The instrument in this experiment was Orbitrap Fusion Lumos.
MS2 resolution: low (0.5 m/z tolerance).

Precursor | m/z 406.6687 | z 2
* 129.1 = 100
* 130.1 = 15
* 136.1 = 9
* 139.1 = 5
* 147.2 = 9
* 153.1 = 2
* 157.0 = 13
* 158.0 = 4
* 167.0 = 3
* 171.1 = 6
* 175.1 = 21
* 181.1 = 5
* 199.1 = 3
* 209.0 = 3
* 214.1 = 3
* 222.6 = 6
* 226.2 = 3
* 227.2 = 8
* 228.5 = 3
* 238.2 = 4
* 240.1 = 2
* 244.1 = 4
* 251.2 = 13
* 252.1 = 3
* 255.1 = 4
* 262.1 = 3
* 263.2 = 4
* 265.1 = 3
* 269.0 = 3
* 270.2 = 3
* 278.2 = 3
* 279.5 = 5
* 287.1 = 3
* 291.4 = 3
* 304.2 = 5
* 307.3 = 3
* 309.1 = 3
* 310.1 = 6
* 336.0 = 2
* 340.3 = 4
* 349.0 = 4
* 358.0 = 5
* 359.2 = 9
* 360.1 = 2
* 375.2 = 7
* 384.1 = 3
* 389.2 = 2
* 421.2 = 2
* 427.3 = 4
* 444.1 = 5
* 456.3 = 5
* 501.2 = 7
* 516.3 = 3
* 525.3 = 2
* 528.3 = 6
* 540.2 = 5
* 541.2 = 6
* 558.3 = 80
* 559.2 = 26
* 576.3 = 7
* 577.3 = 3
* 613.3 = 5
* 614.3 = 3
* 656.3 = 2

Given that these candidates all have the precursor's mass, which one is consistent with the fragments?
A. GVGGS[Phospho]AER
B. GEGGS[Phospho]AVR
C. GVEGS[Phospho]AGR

Option A, GVGGS[Phospho]AER. Totals of matched b and y ions: 6 for A, 2 for B and 3 for C.

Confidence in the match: 99%
Explained peaks: 129.1 a2, 139.1 b2-18, 157.0 b2, 175.1 y1, 214.1 b3, 251.2 y5-98(2+), 304.2 y2, 375.2 y3, 444.1 y4-98, 501.2 y5-98, 540.2 b7-98, 558.3 y6-98, 559.2 y6-98 iso1, 656.3 y6